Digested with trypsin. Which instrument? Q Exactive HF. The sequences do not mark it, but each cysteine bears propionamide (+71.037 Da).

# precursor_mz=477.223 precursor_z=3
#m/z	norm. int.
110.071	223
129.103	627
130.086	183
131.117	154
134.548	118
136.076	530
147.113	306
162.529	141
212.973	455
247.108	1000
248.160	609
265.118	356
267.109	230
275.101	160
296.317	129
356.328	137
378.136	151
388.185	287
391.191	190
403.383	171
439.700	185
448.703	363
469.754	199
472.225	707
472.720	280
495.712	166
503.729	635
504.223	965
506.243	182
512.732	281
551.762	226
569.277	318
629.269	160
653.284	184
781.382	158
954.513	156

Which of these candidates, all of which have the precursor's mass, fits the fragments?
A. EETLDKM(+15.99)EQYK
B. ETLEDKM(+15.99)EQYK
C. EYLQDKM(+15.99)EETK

The answer is C.

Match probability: 0.99
Ions assigned: y1-18 (129.103), y1-17 (130.086), Imm-Y (136.076), y1 (147.113), y2 (248.160), a2 (265.118), b2-18 (275.101), b3-18 (388.185), y6^2+ (391.191), y7-18^2+ (439.700), y7^2+ (448.703), y8-18^2+ (503.729), y8-17^2+ (504.223), y4 (506.243), y8^2+ (512.732), y9^2+ (569.277), y5 (653.284), y6 (781.382)